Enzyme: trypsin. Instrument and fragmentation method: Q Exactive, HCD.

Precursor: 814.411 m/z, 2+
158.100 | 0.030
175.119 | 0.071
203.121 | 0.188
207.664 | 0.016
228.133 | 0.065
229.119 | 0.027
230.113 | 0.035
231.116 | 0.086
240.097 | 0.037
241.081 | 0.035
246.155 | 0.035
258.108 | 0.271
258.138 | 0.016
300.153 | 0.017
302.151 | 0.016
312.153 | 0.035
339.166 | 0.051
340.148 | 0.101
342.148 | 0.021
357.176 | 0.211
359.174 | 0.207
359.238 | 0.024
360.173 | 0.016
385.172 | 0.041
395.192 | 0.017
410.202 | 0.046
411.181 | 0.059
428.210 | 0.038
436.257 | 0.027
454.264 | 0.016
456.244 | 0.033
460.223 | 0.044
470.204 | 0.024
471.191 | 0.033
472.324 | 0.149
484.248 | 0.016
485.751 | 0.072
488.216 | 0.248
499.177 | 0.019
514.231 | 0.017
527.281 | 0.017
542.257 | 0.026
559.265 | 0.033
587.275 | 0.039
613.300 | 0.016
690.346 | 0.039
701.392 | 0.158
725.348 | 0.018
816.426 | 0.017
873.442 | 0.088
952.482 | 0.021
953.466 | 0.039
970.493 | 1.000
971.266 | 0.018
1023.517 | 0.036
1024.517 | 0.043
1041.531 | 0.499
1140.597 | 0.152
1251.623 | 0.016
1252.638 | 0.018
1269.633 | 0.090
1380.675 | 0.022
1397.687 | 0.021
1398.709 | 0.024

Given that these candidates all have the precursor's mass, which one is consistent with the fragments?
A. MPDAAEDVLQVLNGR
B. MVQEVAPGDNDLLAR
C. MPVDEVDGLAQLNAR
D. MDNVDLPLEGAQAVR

B - MVQEVAPGDNDLLAR.

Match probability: 99%
Fragment ions: y1 = 175.119 | y2 = 246.155 | y3 = 359.238 | y4 = 472.324 | y6 = 701.392 | y7 = 816.426 | y8 = 873.442 | y9 = 970.493 | y9^2 = 485.751 | y10 = 1041.531 | y11 = 1140.597 | y12 = 1269.633 | y13 = 1397.687 | b2 = 231.116 | b3 = 359.174 | b4 = 488.216 | y9-18 = 952.482 | y9-17 = 953.466 | y10-18 = 1023.517 | y12-18 = 1251.623 | y13-17 = 1380.675 | y13-18^2 = 690.346 | b3-17 = 342.148 | b4-18 = 470.204 | b4-17 = 471.191 | a2 = 203.121 | a4 = 460.223 | internal VQ = 228.133 | internal EV = 229.119 | internal QE-28 = 230.113 | internal QE-18 = 240.097 | internal QE = 258.108 | internal EVA = 300.153 | internal VQE-18 = 339.166 | internal VQE = 357.176 | internal QEVA = 428.210 | internal VQEV = 456.244 | internal PGDND = 499.177 | y10-18 13C = 1024.517